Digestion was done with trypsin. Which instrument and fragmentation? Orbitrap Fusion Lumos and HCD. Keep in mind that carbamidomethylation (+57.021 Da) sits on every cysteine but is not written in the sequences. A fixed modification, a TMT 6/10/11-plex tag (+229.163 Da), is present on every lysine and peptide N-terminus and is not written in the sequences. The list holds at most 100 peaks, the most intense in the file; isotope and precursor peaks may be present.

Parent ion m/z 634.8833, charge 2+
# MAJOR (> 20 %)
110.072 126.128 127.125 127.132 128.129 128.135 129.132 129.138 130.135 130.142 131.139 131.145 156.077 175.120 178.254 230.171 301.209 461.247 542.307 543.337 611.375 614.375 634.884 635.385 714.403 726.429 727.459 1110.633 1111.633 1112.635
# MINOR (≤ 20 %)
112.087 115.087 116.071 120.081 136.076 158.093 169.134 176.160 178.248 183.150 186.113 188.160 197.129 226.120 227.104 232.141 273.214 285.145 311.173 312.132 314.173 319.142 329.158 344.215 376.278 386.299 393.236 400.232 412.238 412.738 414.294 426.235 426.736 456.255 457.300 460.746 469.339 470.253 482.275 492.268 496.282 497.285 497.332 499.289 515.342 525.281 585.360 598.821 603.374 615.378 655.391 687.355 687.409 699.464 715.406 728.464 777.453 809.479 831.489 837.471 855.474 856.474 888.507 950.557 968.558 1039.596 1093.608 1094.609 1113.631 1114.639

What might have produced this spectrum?
* AIEALPVNGR [very strong, 99%]

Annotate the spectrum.
imm R-NH3 = 112.087, reporter = 126.128, reporter = 127.125, reporter = 127.132, reporter = 128.129, reporter = 128.135, reporter = 129.132, reporter = 129.138, reporter = 130.135, reporter = 130.142, reporter = 131.139, reporter = 131.145, y1-NH3 = 158.093, y1 = 175.120, cleaved tag = 230.171, y2 = 232.141, a1 = 273.214, b1 = 301.209, internal PVN = 311.173, internal IEA = 314.173, y3-NH3 = 329.158, a2 = 386.299, b2 = 414.294, a3 = 515.342, y5-NH3 = 525.281, y5 = 542.307, b3 = 543.337, b4 = 614.375, b4 iso1 = 615.378, prec^2 = 634.884, prec^2 iso1 = 635.385, y6 = 655.391, a5 = 699.464, y7 = 726.429, b5 = 727.459, b5 iso1 = 728.464, y8 = 855.474, y8 iso1 = 856.474, y9 = 968.558

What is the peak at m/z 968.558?
The peak at m/z 968.558 is y9: the last 9 residues (IEALPVNGR), charge 1+.

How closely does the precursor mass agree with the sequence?
Error +5.5 ppm vs. calculated m/z 634.8798.

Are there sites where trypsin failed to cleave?
Zero missed sites.

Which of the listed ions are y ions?
y1, y2, y5, y6, y7, y8 and y9.